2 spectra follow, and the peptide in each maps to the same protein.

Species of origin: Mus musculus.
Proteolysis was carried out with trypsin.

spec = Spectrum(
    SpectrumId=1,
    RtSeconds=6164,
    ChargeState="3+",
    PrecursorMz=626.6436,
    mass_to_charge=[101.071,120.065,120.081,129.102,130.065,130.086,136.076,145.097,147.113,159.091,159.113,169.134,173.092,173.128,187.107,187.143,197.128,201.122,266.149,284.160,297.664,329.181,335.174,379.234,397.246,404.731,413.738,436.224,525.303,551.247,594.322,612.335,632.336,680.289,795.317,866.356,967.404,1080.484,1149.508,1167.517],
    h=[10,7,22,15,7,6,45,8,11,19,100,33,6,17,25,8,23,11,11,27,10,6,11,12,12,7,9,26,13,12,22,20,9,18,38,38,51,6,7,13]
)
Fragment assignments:
mz,ion
159.113,a2
967.404,y9
866.356,y8
795.317,y7
169.134,internal VP-CO
284.160,b3
436.224,y4
187.107,b2
197.128,internal VP
612.335,internal PVSLQS
680.289,y6
173.128,internal SL-CO
129.102,y1-H2O
525.303,internal PVSLQ
1167.517,y11
551.247,y5
397.246,internal PVSL
147.113,y1
335.174,y3
201.122,internal SL
266.149,b3-H2O
101.071,imm(Q)
145.097,internal TA-CO
1149.508,y11-H2O
1080.484,y10
329.181,internal SLQ
130.086,y1-NH3
173.092,internal TA
Proposed sequence: SVPVSLQSLTADEDTGMK
Confidence: 99%
Close rivals: none in contention

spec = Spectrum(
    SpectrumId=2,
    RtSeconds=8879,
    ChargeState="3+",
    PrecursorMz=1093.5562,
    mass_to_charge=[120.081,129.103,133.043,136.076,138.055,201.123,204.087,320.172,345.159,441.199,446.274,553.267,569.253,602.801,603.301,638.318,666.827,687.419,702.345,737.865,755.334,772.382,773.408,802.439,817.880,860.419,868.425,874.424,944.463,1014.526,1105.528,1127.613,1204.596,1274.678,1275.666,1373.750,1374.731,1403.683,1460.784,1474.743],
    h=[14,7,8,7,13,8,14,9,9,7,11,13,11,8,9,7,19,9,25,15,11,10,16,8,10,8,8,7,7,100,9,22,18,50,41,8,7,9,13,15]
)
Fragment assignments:
mz,ion
1014.526,y8
1274.678,y10
702.345,b13++
1127.613,y9
666.827,b12++
1204.596,b10
773.408,b6
737.865,b14++
1474.743,b14
120.081,imm(F)
1460.784,y12
553.267,b9++
569.253,internal PDDLQ
446.274,y3
755.334,internal PDDLQW
817.880,b15++
1403.683,b13
687.419,y5
320.172,b2
1105.528,b9
345.159,internal NMV
603.301,b4
133.043,imm(C(cam))
802.439,y6
602.801,b10++
1373.750,y11
136.076,imm(Y)
638.318,b11++
944.463,b18-H2O++
441.199,internal IPDD
129.103,y1-H2O
874.424,b16++
Proposed sequence: RYPWAVSNMVAGAAC[Carbamidomethyl]LASVFIPDDLQWLK
Confidence: 99%
Close rivals: none in contention

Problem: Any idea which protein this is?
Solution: Solute carrier family 22 member 2 (Slc22a2, O70577).

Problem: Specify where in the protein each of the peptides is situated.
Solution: SVPVSLQSLTADEDTGMK (313-330), RYPWAVSNMVAGAACLASVFIPDDLQWLK (404-432).

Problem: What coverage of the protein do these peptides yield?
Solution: Covered residues: 47/553 (8%).